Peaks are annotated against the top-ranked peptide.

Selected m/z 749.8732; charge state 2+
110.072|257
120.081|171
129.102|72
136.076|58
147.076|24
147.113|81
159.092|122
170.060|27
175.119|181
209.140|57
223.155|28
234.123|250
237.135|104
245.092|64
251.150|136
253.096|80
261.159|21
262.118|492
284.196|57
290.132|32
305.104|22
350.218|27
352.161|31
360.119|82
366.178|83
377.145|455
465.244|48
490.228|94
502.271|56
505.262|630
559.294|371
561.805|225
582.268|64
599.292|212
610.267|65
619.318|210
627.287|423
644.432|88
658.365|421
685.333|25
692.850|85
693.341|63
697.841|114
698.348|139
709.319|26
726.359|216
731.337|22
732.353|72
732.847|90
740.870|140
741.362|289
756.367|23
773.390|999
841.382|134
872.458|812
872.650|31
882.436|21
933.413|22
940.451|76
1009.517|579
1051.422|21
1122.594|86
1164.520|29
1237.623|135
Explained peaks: 175.12 y1 +R, 502.27 y5, 559.29 y6 +G, 658.37 y7 +V, 773.39 y8 +D, 872.46 y9 +V, 1009.52 y10 +H, 505.26 y10^2, 1122.59 y11 +L, 561.81 y11^2, 1237.62 y12 +D, 619.32 y12^2, 692.85 y13^2 +F, 262.12 b2 +NF, 377.15 b3 +D, 490.23 b4 +L, 627.29 b5 +H, 726.36 b6 +V, 841.38 b7 +D, 940.45 b8 +V, 756.37 y8-NH3, 245.09 b2-NH3, 360.12 b3-NH3, 610.27 b5-NH3, 234.12 a2, 599.29 a5, 740.87 parent-H2O^2, 741.36 parent-NH3^2, 209.14 int HV-CO, 223.16 int LH-CO, 237.14 int HV, 251.15 int LH, 350.22 int LHV, 352.16 int HVD, 366.18 int DLH, 465.24 int DLHV, 110.07 imm. H, 120.08 imm. F
Candidate sequences:
#1 NFDLHVDVGGGNVR, 99%
Share of listed intensity explained: 86% | Backbone bonds with an ion: 10 of 13 | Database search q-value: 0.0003 | Source protein: Uncharacterized protein (PSYICH_LOCUS10537, A0A9P0GHN6) | Position in protein: 175-188 | Taxon: Psylliodes chrysocephalus | Precursor neutral mass: 1497.732 Da | Order taken from the database: G10-V13

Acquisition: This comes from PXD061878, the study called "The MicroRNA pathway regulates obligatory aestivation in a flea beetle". The specimen is from Psylliodes chrysocephalus. Sample details: material: whole body, adult females (pool of 4). Proteins were digested with trypsin. The peptide ions were fragmented by HCD; the mass spectrometer was Q Exactive.